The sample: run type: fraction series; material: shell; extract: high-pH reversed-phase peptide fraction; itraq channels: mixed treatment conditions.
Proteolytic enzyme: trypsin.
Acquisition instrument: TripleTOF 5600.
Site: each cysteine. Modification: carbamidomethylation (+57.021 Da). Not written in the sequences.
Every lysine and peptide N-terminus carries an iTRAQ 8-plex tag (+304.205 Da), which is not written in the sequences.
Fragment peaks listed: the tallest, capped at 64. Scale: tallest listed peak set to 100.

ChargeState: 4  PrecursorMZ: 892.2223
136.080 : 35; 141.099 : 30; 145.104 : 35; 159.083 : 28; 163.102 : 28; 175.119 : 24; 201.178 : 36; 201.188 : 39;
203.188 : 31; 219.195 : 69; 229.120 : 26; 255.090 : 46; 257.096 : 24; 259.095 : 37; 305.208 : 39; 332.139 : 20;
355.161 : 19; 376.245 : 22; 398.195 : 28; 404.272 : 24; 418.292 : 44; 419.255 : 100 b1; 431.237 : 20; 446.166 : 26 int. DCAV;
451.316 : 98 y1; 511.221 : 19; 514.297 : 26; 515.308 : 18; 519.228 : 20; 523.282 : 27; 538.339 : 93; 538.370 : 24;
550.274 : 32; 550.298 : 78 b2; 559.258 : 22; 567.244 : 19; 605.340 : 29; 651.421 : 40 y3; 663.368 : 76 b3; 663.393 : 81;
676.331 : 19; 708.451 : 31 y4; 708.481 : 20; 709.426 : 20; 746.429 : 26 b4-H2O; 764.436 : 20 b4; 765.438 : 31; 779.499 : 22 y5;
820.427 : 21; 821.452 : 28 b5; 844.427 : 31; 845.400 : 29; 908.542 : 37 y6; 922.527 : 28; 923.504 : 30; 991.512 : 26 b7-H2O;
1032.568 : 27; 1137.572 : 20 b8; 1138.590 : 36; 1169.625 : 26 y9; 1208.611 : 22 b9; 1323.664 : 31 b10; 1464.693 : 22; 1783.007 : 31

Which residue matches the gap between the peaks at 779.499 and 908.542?
That is a gap of 129.043, so it matches glutamate (E) (residue mass 129.043).

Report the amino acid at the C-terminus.
Lysine, K.

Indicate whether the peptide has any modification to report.
Negative.

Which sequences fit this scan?
NMITGTSQADCAVLIIDSTTGGFEAGISK - high

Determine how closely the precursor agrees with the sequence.
Compared with the calculated m/z (892.2139), the error amounts to +9.4 ppm.

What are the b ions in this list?
b1, b2, b3, b4, b5, b8, b9 and b10.